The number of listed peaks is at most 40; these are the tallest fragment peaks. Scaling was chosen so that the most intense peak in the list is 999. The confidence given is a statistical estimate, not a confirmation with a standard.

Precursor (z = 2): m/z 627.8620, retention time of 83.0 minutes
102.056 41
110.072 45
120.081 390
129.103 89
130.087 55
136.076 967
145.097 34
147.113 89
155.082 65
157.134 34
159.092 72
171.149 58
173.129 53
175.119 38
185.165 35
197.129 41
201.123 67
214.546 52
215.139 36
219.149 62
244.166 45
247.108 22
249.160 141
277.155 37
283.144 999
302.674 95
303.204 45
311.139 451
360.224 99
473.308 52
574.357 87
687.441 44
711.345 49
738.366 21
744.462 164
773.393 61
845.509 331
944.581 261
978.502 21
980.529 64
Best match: YFVTGLTIGGVK (0.50) or YFVTGLTLGGVK (0.50)
Leucine and isoleucine cannot be told apart here.
What each peak is for the first candidate: y1 at 147.113; y3 at 303.204; y4 at 360.224; y5 at 473.308; y6 at 574.357; y7 at 687.441; y8 at 744.462; y9 at 845.509; y10 at 944.581; b2 at 311.139; y1-H2O at 129.103; y1-NH3 at 130.087; a2 at 283.144; internal VT-CO at 173.129; internal LT-H2O at 197.129; internal VT at 201.123; internal LT at 215.139; imm. F at 120.081; imm. Y at 136.076

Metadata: Experimental condition: organism: mouse gut metagenome; material: faeces. The sample was digested using trypsin. Data were collected with HCD fragmentation on Q Exactive HF.